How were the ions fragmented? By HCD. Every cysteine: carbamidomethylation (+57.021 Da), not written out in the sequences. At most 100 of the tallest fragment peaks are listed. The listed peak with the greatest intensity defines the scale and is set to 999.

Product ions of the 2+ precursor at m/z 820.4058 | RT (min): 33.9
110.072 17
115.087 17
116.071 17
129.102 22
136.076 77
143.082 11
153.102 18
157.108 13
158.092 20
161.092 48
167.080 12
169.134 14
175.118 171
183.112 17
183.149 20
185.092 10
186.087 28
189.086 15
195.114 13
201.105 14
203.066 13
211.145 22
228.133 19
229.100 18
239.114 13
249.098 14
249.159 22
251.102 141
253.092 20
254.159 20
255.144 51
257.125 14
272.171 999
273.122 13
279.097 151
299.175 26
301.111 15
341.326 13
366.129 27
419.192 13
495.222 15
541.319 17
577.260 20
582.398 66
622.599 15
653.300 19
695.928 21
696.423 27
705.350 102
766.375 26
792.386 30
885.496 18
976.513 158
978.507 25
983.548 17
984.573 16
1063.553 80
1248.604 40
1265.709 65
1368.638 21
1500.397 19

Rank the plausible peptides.
DYINASPIIEHDPR
How sure: 0.99

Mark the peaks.
110.07 immonium H; 136.08 immonium Y; 157.11 y1-H2O; 158.09 y1-NH3; 167.08 int(SP-H2O); 175.12 y1; 183.15 int(PI-CO); 185.09 int(SP); 186.09 int(NA); 211.15 int(PI); 228.13 int(IN); 251.10 a2; 253.09 int(HD); 254.16 y2-H2O; 255.14 y2-NH3; 272.17 y2; 279.10 b2; 495.22 int(IEHD); 577.26 b5; 653.30 y5; 705.35 int(PIIEHD); 766.38 y6; 976.51 y8; 1063.55 y9; 1368.64 b12